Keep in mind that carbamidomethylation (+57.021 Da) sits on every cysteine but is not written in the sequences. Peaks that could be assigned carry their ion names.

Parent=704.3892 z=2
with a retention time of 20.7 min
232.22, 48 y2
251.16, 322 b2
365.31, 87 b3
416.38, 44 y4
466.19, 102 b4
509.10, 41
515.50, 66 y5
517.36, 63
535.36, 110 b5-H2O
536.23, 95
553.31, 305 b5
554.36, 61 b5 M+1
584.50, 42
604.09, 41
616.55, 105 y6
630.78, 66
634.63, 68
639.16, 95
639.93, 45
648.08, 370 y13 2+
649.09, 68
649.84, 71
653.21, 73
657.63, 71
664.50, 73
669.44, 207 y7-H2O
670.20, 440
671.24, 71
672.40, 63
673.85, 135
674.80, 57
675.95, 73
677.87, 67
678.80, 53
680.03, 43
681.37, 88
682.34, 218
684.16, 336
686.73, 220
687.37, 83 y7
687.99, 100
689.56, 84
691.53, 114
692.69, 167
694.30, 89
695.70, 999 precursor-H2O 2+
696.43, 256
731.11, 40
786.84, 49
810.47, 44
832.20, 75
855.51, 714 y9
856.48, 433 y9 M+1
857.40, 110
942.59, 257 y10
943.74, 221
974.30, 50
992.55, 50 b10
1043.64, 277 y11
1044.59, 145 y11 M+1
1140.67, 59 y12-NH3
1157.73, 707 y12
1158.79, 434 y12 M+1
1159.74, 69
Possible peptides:
- IHNTSPAATVALGR (0.99)
PTMs: none; Theoretical neutral mass: 1406.7630 Da; Mass error: +0.6 ppm; Cleavages seen: 10 of 13; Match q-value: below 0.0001; Protein match: 33 kDa chaperonin (hslO, A0ABT5UTP3); Organism: Eubacterium limosum; Observed mass: 1406.764 Da; Stretches of unproven order: P6-A7, A11-L12, G13-R14

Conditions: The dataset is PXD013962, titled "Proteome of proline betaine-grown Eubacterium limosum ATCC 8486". The sample material stems from Eubacterium limosum. Sample conditions: strain: ATCC 8486; material: cells; medium: defined medium with 50 mM proline betaine; treatment: growth substrate proline betaine. Proteins were cut into peptides with trypsin. Measured on Orbitrap Fusion. The fragment scans are low resolution (about ±0.5 m/z).